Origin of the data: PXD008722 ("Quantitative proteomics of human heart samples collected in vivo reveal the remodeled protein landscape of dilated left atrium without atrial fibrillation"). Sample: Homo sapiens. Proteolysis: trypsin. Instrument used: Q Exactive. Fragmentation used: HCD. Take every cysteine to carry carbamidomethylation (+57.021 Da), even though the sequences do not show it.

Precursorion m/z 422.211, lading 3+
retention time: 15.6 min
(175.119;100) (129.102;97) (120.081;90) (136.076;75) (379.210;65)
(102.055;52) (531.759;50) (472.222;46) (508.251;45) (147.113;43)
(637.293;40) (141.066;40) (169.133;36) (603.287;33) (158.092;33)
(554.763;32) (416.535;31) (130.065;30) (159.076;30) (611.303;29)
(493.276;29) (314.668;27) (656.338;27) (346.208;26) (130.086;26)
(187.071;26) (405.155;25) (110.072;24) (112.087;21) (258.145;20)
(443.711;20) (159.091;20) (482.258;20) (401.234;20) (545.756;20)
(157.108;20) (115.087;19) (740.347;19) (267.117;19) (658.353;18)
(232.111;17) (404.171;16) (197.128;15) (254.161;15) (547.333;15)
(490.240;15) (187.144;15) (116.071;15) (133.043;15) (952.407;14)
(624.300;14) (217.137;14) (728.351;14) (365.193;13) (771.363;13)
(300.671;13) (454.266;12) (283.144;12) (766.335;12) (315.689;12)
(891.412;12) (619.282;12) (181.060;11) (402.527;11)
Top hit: RRWEEEGFR (confidence 99%)
Modified residues: none; Elemental formula: C55H81N19O16; Calculated mass: 1263.6109 Da; Explained intensity: 47%; Backbone bonds with an ion: 8 of 8; Residues whose order the peaks leave open: none
Explained peaks: 175.119 (y1+) | 120.081 (imm F) | 379.210 (y3+) | 102.055 (imm E) | 472.222 (b7++) | 508.251 (y4+) | 637.293 (y5+) | 158.092 (y1-NH3+) | 554.763 (y8++) | 416.535 (parent-NH3+++) | 159.076 (int EG-CO) | 611.303 (b4-NH3+) | 314.668 (b4++) | 187.071 (int EG) | 112.087 (imm R-NH3) | 443.711 (b6++) | 159.091 (imm W) | 482.258 (b3-NH3+) | 545.756 (b8++) | 157.108 (b2++) | 740.347 (b5-NH3+) | 490.240 (y4-H2O+) | 952.407 (y7+) | 766.335 (y6+) | 619.282 (y5-H2O+)